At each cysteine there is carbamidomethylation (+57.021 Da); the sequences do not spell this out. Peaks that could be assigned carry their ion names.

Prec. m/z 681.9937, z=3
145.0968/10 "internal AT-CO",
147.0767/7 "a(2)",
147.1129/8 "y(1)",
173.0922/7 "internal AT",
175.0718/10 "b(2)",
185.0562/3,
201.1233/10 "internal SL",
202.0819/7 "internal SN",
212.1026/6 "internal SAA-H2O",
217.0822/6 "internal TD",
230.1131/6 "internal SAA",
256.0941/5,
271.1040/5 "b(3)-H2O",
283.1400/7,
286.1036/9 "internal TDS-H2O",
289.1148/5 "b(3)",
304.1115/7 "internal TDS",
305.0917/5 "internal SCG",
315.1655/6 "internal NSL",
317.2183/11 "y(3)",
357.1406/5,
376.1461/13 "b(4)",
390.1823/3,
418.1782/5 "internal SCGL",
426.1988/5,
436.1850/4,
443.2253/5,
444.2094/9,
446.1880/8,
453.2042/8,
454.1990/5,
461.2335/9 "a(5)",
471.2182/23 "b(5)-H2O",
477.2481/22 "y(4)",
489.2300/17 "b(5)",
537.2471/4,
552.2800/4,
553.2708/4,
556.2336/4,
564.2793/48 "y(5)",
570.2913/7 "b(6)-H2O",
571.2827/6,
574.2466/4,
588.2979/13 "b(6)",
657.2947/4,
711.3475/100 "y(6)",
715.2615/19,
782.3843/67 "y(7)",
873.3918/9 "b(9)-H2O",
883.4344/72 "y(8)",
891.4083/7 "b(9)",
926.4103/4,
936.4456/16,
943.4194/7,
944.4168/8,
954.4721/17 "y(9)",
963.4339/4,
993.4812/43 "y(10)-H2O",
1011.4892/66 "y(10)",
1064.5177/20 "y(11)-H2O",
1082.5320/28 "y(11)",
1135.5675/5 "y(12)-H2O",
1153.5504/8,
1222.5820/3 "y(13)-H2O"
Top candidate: SSNSLVTDSAAGATAFSCGLK
ID confidence: firm
Mods: only the fixed ones
Chemical formula: C84H138N24O33S
Precursor mass error: +0.7 ppm
Cleavages seen: 16 of 20
Species: Sordaria macrospora
Order not shown by the fragments: T7-S9, G19-L20

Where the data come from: The sample originates from Sordaria macrospora. Recorded for this sample: strain: R19027 (wild type); genotype: wild type; genome: PRJNA391581; material: mycelium; time: 7 days; medium: BMM liquid medium; method: trypsin digestion, pH 8. The protease here was trypsin.